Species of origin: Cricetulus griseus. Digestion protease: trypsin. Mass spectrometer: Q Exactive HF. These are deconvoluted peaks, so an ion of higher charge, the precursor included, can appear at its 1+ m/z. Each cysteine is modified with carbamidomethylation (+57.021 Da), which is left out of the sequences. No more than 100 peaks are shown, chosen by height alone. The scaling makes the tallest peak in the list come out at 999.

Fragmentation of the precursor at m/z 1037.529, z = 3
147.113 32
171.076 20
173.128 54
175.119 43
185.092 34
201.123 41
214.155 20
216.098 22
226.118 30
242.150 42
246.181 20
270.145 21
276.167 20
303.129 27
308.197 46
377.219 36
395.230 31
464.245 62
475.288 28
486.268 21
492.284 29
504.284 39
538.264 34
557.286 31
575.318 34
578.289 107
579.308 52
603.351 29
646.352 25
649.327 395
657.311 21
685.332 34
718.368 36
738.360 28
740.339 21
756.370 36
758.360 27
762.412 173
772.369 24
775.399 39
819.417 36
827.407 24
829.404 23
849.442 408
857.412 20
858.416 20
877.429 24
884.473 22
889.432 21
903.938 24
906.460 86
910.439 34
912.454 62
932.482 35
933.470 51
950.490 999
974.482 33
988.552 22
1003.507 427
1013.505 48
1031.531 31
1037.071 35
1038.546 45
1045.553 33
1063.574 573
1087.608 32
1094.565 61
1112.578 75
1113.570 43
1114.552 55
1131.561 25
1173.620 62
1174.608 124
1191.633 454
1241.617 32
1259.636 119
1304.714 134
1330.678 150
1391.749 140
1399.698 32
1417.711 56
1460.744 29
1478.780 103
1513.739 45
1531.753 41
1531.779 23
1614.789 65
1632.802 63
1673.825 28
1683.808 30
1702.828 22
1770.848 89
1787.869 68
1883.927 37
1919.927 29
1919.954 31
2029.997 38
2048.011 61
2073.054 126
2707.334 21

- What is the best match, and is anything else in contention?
  LDKFAAEHTVFASNTSSLQITSIANSTTR
Posterior probability: 99%
Competing matches: none found

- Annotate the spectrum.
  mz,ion
175.119,y(1)
201.123,a(2)
214.155,internal LQ-CO
216.098,internal NT
242.150,internal LQ
276.167,y(2)
303.129,internal SNT
464.245,y(4)
486.268,b(4)-H2O
504.284,b(4)
575.318,b(5)
578.289,y(5)
646.352,b(6)
649.327,y(6)
762.412,y(7)
775.399,b(7)
849.442,y(8)
903.938,b(17)++
912.454,b(8)
932.482,y(9)-H2O
933.470,y(9)-NH3
950.490,y(9)
1013.505,b(9)
1031.531,parent-H2O+++
1045.553,y(10)-H2O
1063.574,y(10)
1094.565,b(10)-H2O
1112.578,b(10)
1173.620,y(11)-H2O
1174.608,y(11)-NH3
1191.633,y(11)
1259.636,b(11)
1304.714,y(12)
1330.678,b(12)
1391.749,y(13)
1399.698,b(13)-H2O
1417.711,b(13)
1478.780,y(14)
1513.739,b(14)-H2O
1531.753,b(14)
1614.789,b(15)-H2O
1632.802,b(15)
1919.954,b(18)
2029.997,b(19)-H2O
2048.011,b(19)

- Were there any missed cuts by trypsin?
  Missed after K3; count 1.

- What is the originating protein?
  Hydroxyacyl-coenzyme A dehydrogenase, mitochondrial (Hadh, A0A9J7F9H9), residues 134 to 162 (shared; other genes: 3).

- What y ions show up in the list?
  y1, y2, y4, y5, y6, y7, y8, y9, y10, y11, y12, y13 and y14.